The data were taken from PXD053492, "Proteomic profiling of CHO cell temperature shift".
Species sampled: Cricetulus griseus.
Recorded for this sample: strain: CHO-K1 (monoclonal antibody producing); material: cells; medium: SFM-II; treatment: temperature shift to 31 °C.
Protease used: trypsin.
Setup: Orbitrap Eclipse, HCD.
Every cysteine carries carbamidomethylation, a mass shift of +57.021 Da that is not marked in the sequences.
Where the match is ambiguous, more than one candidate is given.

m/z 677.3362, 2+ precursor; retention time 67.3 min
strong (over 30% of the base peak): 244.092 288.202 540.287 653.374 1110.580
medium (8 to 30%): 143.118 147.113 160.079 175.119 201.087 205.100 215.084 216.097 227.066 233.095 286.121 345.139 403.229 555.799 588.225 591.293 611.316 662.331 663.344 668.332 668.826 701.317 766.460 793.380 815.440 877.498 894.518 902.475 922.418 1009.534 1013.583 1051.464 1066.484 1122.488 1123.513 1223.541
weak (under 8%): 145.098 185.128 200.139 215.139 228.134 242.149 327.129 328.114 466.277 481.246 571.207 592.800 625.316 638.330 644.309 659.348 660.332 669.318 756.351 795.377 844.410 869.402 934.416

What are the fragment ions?
175.119	y1
288.202	y2
403.229	y3
540.287	y4
653.374	y5
766.460	y6
894.518	y7
1009.534	y8
1110.580	y9
555.799	y9^2
244.092	b2
345.139	b3
588.225	b5
701.317	b6
1066.484	b9
877.498	y7-NH3
611.316	y10-NH3^2
227.066	b2-NH3
327.129	b3-H2O
328.114	b3-NH3
571.207	b5-NH3
934.416	b8-NH3
216.097	a2
668.332	precursor-H2O^2
668.826	precursor-NH3^2
242.149	QI internal

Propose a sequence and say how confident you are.
DQTDQILHDIR
P(correct): 0.99

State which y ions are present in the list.
y1, y2, y3, y4, y5, y6, y7, y8 and y9.

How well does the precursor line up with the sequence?
m/z calculated: 677.3415. Resulting error: -7.8 ppm.

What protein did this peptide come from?
Trifunctional purine biosynthetic protein adenosine-3 (Gart, G3GT56), residues 744 to 754 (shared; other genes: 1).